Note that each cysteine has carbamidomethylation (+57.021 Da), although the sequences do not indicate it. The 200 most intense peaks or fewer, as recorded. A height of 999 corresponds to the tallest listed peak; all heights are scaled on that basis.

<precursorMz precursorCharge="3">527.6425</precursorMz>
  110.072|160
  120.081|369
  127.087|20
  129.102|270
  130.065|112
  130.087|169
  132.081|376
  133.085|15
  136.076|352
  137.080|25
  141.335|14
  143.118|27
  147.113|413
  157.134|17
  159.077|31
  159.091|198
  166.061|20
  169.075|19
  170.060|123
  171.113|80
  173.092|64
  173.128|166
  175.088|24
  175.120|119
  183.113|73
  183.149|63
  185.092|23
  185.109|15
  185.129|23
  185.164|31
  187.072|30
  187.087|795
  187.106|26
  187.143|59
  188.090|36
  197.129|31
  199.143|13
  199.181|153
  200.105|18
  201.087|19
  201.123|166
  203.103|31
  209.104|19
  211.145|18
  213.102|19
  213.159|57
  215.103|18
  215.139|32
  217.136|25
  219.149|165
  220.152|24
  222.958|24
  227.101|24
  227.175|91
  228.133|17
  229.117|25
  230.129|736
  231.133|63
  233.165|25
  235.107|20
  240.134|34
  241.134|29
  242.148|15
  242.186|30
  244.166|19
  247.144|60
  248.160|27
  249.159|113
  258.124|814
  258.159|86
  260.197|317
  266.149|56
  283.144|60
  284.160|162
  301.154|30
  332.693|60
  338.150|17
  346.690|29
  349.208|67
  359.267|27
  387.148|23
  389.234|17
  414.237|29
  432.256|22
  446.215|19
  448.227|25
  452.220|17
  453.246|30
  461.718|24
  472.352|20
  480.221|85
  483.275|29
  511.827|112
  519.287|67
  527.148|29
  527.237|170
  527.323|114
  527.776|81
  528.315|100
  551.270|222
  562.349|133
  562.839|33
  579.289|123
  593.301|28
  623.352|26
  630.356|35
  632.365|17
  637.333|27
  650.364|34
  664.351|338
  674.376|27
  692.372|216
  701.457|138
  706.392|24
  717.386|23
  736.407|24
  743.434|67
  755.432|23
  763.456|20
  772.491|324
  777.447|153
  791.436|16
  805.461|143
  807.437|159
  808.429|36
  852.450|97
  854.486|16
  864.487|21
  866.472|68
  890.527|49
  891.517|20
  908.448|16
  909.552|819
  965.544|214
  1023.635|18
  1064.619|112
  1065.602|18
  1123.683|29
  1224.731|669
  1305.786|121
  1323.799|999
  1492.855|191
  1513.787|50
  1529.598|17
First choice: AWVTTLHATQLVLK
Certainty: 0.99
Other possibilities: nothing close
PTMs: none
Theoretical neutral mass: 1579.9086 Da
Intensity explained: 50%
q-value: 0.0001
Organism: Arabidopsis thaliana
Residues whose order the peaks leave open: A1-W2, T9-Q10
Fragment annotation: 110.072 (imm. H), 129.102 (y1-H2O), 130.087 (y1-NH3), 147.113 (y1), 159.091 (imm. W), 173.092 (internal-AT), 173.128 (internal-VT-CO), 183.113 (internal-VT-H2O), 185.092 (internal-TT-H2O), 185.164 (internal-LV-CO), 187.143 (internal-TL-CO), 197.129 (internal-TL-H2O), 201.123 (internal-VT), 203.103 (internal-TT), 209.104 (internal-HA), 213.159 (internal-LV), 215.139 (internal-TL), 230.129 (a2), 231.133 (a2 13C), 242.148 (internal-QL), 242.186 (y2-H2O), 258.124 (b2), 260.197 (y2), 359.267 (y3), 414.237 (internal-ATQL), 453.246 (internal-TTLH), 472.352 (y4), 511.827 (y9++), 562.349 (y10++), 701.457 (y6), 772.491 (y7), 909.552 (y8), 1123.683 (y10), 1224.731 (y11), 1305.786 (y12-H2O), 1323.799 (y12), 1492.855 (y13-NH3)

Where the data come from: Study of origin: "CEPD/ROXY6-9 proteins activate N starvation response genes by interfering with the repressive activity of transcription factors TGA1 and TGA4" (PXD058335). The sample was obtained from Arabidopsis thaliana. Experimental condition: strain: Col-0; material: root; treatment: biotin 150 µM, 1 h; extract: streptavidin pull-down of biotinylated proteins. Cleaved with trypsin. What were the spectra measured on? Q Exactive HF. Multiply charged fragments may be listed at their singly charged m/z, since the data were charge-deconvoluted.